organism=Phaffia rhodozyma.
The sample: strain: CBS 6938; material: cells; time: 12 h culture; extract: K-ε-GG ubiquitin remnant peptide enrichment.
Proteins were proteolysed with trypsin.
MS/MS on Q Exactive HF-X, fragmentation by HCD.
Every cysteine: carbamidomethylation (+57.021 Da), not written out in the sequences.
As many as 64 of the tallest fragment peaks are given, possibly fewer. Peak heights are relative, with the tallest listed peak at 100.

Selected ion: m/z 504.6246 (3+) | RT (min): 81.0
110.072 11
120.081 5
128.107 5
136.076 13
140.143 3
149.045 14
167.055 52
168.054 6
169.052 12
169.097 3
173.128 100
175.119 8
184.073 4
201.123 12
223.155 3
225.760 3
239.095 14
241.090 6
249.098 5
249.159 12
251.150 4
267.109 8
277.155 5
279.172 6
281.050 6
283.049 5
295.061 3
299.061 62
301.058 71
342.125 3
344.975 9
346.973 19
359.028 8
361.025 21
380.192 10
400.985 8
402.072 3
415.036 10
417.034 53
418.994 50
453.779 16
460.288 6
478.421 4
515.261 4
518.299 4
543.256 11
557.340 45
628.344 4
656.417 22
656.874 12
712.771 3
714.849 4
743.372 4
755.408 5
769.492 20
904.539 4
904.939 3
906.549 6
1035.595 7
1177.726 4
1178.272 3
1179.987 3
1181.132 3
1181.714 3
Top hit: SIYIEHIVPAITR
Confidence: 99%
PTMs: none
Calculated mass: 1510.8508 Da
Share of listed intensity explained: 32%
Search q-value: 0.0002
From protein: Chorismate mutase (A0A0F7SJZ4)
Residues: 142-154
Explained peaks:
- 175.119: y1
- 460.288: y4
- 557.340: y5
- 279.172: y5++
- 769.492: y7
- 906.549: y8
- 453.779: y8++
- 1035.595: y9
- 518.299: y9++
- 201.123: b2
- 743.372: b6
- 173.128: a2
- 380.192: IEH internal
- 543.256: YIEH internal
- 110.072: imm. H
- 136.076: imm. Y